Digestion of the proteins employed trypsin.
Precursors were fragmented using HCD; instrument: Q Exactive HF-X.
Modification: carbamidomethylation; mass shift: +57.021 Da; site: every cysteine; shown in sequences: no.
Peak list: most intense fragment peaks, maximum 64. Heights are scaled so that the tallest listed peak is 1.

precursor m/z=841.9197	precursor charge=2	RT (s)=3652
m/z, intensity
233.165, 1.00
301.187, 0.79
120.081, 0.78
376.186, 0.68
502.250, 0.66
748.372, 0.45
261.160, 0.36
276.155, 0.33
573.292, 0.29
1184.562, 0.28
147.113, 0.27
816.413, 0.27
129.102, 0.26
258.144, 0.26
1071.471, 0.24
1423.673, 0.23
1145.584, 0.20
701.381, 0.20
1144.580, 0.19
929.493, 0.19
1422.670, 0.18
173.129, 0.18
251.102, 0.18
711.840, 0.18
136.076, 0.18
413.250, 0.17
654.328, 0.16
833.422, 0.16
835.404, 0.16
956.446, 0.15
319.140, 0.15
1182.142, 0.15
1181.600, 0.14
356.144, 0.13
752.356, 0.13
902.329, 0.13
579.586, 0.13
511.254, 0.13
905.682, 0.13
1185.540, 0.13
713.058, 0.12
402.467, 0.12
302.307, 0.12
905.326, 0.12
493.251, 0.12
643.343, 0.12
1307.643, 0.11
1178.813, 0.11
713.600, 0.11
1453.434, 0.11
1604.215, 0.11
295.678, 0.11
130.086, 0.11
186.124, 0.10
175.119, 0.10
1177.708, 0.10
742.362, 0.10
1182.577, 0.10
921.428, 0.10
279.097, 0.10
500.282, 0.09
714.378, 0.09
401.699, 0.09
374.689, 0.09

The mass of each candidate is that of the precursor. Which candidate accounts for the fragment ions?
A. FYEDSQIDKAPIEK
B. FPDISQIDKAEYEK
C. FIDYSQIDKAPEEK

It is C, FIDYSQIDKAPEEK.

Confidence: 99%
Peak identities: a(2) 233.165, immonium F 120.081, b(3) 376.186, y(4) 502.250, b(2) 261.160, y(2) 276.155, y(5) 573.292, y(1) 147.113, y(7) 816.413, y(1)-H2O 129.102, y(2)-H2O 258.144, y(12) 13C 1423.673, y(10) 13C 1145.584, y(6) 701.381, y(10) 1144.580, y(8) 929.493, y(12) 1422.670, int YS 251.102, y(12)++ 711.840, immonium Y 136.076, y(11)++ 654.328, int PEE 356.144, y(11) 1307.643, y(1)-NH3 130.086, int DY 279.097